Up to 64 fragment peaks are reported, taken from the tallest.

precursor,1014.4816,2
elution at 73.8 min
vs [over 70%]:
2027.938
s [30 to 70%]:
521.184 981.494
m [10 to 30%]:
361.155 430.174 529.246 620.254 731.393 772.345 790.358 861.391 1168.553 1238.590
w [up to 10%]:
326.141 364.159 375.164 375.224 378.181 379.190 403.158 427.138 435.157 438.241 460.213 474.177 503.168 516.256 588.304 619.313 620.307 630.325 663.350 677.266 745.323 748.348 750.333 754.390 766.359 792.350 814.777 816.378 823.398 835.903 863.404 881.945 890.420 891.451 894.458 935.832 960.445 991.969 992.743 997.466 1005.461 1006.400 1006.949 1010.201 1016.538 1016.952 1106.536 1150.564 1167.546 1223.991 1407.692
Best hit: SC(+57.02)LC(+57.02)VGLAN(+0.98)ASYLENDIK [90%]; alternatively SC(+57.02)LC(+57.02)VGLANASYLENDIK selected as M+1 [5%]
Mods: carbamidomethylation on C2, carbamidomethylation on C4 and deamidation on N9
Chemical formula: C85H138N22O31S2
Error: +7.2 ppm
Bond coverage: 10 of 17
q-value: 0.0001
Protein: Uncharacterized protein (SAMN05444388_11124, A0A1M5T826)
Position in protein: 455-472
Taxon: Flavobacterium johnsoniae
Fragment matches under the best match: {"375.224": "y3", "731.393": "y6", "894.458": "y7", "981.494": "y8", "1167.546": "y10", "1238.590": "y11", "754.390": "y14 2+", "361.155": "b3", "521.184": "b4", "620.254": "b5", "677.266": "b6", "790.358": "b7", "861.391": "b8", "881.945": "y16-H2O 2+", "503.168": "b4-H2O", "772.345": "b7-H2O", "1005.461": "precursor-H2O 2+", "2027.938": "precursor", "1168.553": "y10 M+1"}

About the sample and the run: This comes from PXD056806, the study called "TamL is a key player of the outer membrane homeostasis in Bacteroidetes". Material from Flavobacterium johnsoniae was analysed. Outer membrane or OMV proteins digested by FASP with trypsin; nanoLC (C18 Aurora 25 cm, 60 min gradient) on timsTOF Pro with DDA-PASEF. Recorded for this sample: medium: CYE medium. Enzymatic digestion was performed using trypsin. What were the spectra measured on? timsTOF Pro.